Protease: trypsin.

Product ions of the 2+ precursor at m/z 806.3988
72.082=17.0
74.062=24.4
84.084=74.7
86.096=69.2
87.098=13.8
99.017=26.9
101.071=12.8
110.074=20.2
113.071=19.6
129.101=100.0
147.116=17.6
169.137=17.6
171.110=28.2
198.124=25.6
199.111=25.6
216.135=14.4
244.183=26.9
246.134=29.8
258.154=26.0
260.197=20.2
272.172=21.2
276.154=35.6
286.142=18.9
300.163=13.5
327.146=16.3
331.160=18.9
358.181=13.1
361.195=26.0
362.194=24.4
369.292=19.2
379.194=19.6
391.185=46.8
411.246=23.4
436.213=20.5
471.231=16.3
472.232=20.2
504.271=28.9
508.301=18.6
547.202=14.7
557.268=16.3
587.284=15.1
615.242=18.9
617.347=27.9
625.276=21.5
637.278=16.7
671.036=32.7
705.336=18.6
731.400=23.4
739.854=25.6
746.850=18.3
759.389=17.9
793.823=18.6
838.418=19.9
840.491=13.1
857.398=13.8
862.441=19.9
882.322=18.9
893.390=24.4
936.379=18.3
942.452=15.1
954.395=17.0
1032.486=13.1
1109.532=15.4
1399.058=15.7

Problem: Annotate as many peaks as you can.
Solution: y1 (147.116), y2 (276.154), y3 (391.185), y4 (504.271), y5 (617.347), y6 (731.400), y7 (862.441), b2 (216.135), b3 (379.194), b5 (637.278), y1-H2O (129.101), y2-H2O (258.154), b2-H2O (198.124), b2-NH3 (199.111), b3-H2O (361.195), immonium K-NH3 (84.084), immonium L/I (86.096), immonium L/I isotope (87.098)

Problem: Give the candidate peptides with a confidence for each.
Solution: SKYEELMNIIDEK
Estimated confidence: 0.99

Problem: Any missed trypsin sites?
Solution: Missed cleavages: 1; C-terminal to K2.

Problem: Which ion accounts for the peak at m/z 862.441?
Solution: Assignment for m/z 862.441: y7, i.e. the last 7 residues (MNIIDEK), charge 1+.